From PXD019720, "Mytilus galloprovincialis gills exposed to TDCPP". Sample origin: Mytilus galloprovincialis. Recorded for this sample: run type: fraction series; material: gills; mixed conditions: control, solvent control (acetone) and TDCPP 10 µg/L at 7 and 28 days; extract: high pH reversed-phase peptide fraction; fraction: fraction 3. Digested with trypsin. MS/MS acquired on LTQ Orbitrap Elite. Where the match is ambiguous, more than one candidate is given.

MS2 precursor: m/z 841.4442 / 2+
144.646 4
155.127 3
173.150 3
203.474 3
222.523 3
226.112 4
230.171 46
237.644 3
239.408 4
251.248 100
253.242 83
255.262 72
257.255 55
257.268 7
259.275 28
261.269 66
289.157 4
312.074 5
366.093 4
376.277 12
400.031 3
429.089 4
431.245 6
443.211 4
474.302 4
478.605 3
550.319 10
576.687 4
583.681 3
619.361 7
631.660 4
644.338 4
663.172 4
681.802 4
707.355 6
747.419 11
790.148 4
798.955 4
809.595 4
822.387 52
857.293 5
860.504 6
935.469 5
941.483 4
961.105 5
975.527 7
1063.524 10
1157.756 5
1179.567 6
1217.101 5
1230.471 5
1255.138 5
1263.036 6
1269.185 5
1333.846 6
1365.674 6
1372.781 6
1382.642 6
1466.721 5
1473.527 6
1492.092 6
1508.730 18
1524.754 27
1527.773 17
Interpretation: (+229.16)-SNFEDLQNEK(+229.16)
Confidence: very strong
Could also be: none close
Chemical formula: C67[13C]8H118N16[15N]2O25
Monoisotopic mass: 1680.8725 Da
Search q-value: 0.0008
Source protein: Sperm microtubule inner protein 1 C-terminal domain-containing protein (MGAL_10B024071, A0A8B6G6D6)
Location: 82-91
Observed mass: 1680.874 Da
Order not shown by the fragments: F3-E4, N8-E9
Explained peaks:
144.646 4 n/a
155.127 3 n/a
173.150 3 n/a
203.474 3 n/a
222.523 3 n/a
226.112 4 n/a
230.171 46 cleaved tag
237.644 3 n/a
239.408 4 n/a
251.248 100 n/a
253.242 83 n/a
255.262 72 n/a
257.255 55 n/a
257.268 7 n/a
259.275 28 n/a
261.269 66 n/a
289.157 4 n/a
312.074 5 n/a
366.093 4 n/a
376.277 12 y1
400.031 3 n/a
429.089 4 n/a
431.245 6 b2
443.211 4 n/a
474.302 4 n/a
478.605 3 n/a
550.319 10 a3
576.687 4 n/a
583.681 3 n/a
619.361 7 y3
631.660 4 n/a
644.338 4 n/a
663.172 4 n/a
681.802 4 n/a
707.355 6 b4
747.419 11 y4
790.148 4 n/a
798.955 4 n/a
809.595 4 n/a
822.387 52 b5
857.293 5 n/a
860.504 6 y5
935.469 5 b6
941.483 4 n/a
961.105 5 n/a
975.527 7 y6
1063.524 10 b7
1157.756 5 n/a
1179.567 6 n/a
1217.101 5 n/a
1230.471 5 n/a
1255.138 5 n/a
1263.036 6 n/a
1269.185 5 n/a
1333.846 6 n/a
1365.674 6 y9
1372.781 6 n/a
1382.642 6 n/a
1466.721 5 n/a
1473.527 6 n/a
1492.092 6 n/a
1508.730 18 n/a
1524.754 27 n/a
1527.773 17 n/a